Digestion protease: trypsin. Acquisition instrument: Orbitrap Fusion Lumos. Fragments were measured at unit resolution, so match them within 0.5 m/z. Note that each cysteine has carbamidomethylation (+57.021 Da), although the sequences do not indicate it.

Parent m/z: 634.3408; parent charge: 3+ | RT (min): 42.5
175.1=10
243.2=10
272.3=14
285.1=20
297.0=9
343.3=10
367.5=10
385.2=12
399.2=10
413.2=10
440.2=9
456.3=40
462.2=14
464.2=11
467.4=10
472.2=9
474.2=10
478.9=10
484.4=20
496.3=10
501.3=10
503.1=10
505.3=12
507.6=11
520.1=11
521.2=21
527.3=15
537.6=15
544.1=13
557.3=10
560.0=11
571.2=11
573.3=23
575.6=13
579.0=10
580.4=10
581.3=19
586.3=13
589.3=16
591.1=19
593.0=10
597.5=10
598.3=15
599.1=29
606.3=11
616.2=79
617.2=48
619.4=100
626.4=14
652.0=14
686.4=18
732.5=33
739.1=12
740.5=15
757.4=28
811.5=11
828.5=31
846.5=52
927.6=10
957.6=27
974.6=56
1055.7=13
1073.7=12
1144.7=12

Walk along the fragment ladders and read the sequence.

Neutral precursor mass: 1900.001 Da, from m/z 634.3408 at charge 3+.

y series read C-terminus first; origin at water plus a proton (19.018):
y1 175.1: +156.1 = R
y2 272.3: +97.2 = P
y3 385.2: +112.9 = L/I
y4 456.3: +71.1 = A
y5 619.4: +163.1 = Y
y6 732.5: +113.1 = L/I
y7 846.5: +114.0 = N
y8 974.6: +128.1 = K/Q
y9 1073.7: +99.1 = V
y10 1144.7: +71.0 = A
Remainder from the last y ion to MH+: 756.3 = residues not identified by this step

The b series is read from the N-terminus and starts from a proton (1.007):
b(n) 285.1: +284.1 = a gap that fits F + H, or H + M(+15.99), or K/Q + R (order open)
b(n) 413.2: +128.1 = K/Q
b(n) 484.4: +71.2 = A
b(n) 686.4: +202.0 = a gap that fits A + M, or D + S, or T + T (order open)
b(n) 757.4: +71.0 = A
b(n) 828.5: +71.1 = A
b(n) 927.6: +99.1 = V
b(n) 1055.7: +128.1 = K/Q

So far the sequence reads [gap 284.1](K/Q)A[gap 202.0]AAV(K/Q)NLYALPR, with masses in place of the unread parts. L is written for L/I.

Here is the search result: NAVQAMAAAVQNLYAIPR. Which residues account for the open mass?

Gap 284.1 -> NAV (284.148)
Gap 202.0 -> MA (202.078)
The whole peptide comes to 1899.999 Da, against 1900.001 measured.

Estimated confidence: high
Interpreted peaks:
| m/z | ion |
|---|---|
| 175.1 | y1 |
| 272.3 | y2 |
| 285.1 | b3 |
| 385.2 | y3 |
| 413.2 | b4 |
| 456.3 | y4 |
| 484.4 | b5 |
| 537.6 | y9 2+ |
| 598.3 | b6-NH3 |
| 619.4 | y5 |
| 686.4 | b7 |
| 732.5 | y6 |
| 757.4 | b8 |
| 828.5 | b9 |
| 846.5 | y7 |
| 927.6 | b10 |
| 974.6 | y8 |
| 1055.7 | b11 |
| 1073.7 | y9 |
| 1144.7 | y10 |